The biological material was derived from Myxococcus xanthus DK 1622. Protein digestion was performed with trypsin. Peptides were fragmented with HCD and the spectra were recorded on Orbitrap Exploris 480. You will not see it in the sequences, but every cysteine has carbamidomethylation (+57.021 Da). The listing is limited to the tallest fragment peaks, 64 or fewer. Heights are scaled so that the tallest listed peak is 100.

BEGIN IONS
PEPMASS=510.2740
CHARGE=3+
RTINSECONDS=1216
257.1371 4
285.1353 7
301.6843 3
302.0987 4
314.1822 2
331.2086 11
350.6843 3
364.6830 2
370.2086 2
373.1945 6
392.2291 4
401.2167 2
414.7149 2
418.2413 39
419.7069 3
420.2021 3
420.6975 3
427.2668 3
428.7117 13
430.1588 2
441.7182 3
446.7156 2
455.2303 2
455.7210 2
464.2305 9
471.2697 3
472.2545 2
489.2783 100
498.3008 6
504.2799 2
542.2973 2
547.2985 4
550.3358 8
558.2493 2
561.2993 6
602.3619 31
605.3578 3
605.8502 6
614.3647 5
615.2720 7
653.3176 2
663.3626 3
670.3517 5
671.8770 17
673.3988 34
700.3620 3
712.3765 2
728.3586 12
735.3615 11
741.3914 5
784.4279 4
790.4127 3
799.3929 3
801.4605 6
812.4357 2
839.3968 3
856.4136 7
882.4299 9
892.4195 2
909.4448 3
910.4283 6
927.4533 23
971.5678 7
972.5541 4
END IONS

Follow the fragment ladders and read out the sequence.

The neutral mass is 1527.800 Da for the 3+ precursor at m/z 510.2740.

y series, C-terminal end first, starting from the mass of water plus a proton (19.018):
y(n) 331.2086: +312.1908 = maybe R + R
y(n) 418.2413: +87.0327 = S
y(n) 489.2783: +71.0370 = A
y(n) 602.3619: +113.0836 = L/I
y(n) 673.3988: +71.0369 = A
y(n) 801.4605: +128.0617 = Q
y(n) 971.5678: +170.1073 = a gap consistent with A + V, or G + L/I
From: last y ion; to: whole peptide (MH+); difference: 557.24 = an unassigned stretch

b ions, from the N-terminus, starting at a proton (1.007):
b(n) 302.0987: +301.0914 = a gap consistent with D + W
b(n) 430.1588: +128.0601 = Q
b(n) 558.2493: +128.0905 = K
b(n) 615.2720: +57.0227 = G
b(n) 728.3586: +113.0866 = L/I
b(n) 856.4136: +128.0550 = Q
b(n) 927.4533: +71.0397 = A

Partial sequence: <gap 301.0914>QKGLQALAS<gap 312.1908>. Any L could be I.

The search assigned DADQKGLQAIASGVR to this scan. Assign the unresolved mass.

301.0914: DAD, 301.091 by calculation
312.1908: GVR, 312.191 by calculation
Calculated mass 1527.801 Da; observed 1527.800 Da.

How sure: almost certain, 99%
Peak assignments: 301.6843 is y6++, 302.0987 is b3, 314.1822 is y3-NH3, 331.2086 is y3, 364.6830 is b7++, 370.2086 is internal GLQA, 392.2291 is y8-H2O++, 401.2167 is y4-NH3, 418.2413 is y4, 419.7069 is b8-H2O++, 420.2021 is b8-NH3++, 427.2668 is internal QKGL, 428.7117 is b8++, 430.1588 is b4, 455.2303 is b9-H2O++, 455.7210 is b9-NH3++, 464.2305 is b9++, 471.2697 is y5-H2O, 472.2545 is y5-NH3, 489.2783 is y5, 550.3358 is y11++, 558.2493 is b5, 602.3619 is y6, 605.3578 is y12-H2O++, 605.8502 is y12-NH3++, 614.3647 is y12++, 615.2720 is b6, 663.3626 is y13-NH3++, 671.8770 is y13++, 673.3988 is y7, 700.3620 is a7, 728.3586 is b7, 784.4279 is y8-NH3, 801.4605 is y8, 839.3968 is b8-NH3, 856.4136 is b8, 909.4448 is b9-H2O, 910.4283 is b9-NH3, 927.4533 is b9, 971.5678 is y10